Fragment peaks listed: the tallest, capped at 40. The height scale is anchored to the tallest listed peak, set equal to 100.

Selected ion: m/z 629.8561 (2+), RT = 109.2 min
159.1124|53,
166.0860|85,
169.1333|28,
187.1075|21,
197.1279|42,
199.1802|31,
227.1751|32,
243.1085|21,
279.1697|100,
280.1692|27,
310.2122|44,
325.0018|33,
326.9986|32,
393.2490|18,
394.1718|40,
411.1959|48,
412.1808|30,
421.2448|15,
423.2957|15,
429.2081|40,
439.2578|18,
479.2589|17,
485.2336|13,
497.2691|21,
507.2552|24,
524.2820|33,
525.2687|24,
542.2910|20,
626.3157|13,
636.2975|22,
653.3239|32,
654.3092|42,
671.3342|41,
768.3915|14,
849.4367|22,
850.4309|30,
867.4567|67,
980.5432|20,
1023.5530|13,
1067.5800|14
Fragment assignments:
* 166.09 = y1
* 279.17 = y2
* 187.11 = b2
* 429.21 = b5
* 542.29 = b6
* 671.33 = b7
* 768.39 = b8
* 867.46 = b9
* 980.54 = b10
* 411.20 = b5-H2O
* 412.18 = b5-NH3
* 524.28 = b6-H2O
* 525.27 = b6-NH3
* 653.32 = b7-H2O
* 654.31 = b7-NH3
* 850.43 = b9-NH3
* 159.11 = a2
* 169.13 = internal-PV-CO
* 197.13 = internal-PV
* 199.18 = internal-IL-CO
* 227.18 = internal-IL
* 243.11 = internal-GNA
* 310.21 = internal-PVI
* 423.30 = internal-PVIL
* 439.26 = internal-IEPV
Proposed sequence: SVGNAIEPVILF (confidence 99%)
Molecular formula: C59H95N13O17 | Theoretical neutral mass: 1257.6969 Da | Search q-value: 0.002 | Taxon: Rattus norvegicus | Cleavage: one end was not made by the enzyme

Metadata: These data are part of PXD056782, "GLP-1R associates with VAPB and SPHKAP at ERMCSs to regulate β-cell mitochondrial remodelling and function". Taxonomy: Rattus norvegicus. Conditions of this sample: material: beta cell line (insulinoma cells); extract: anti-FLAG co-immunoprecipitate, on-bead tryptic digest. Proteolysis was carried out with trypsin. Precursors were fragmented using HCD; instrument: Q Exactive.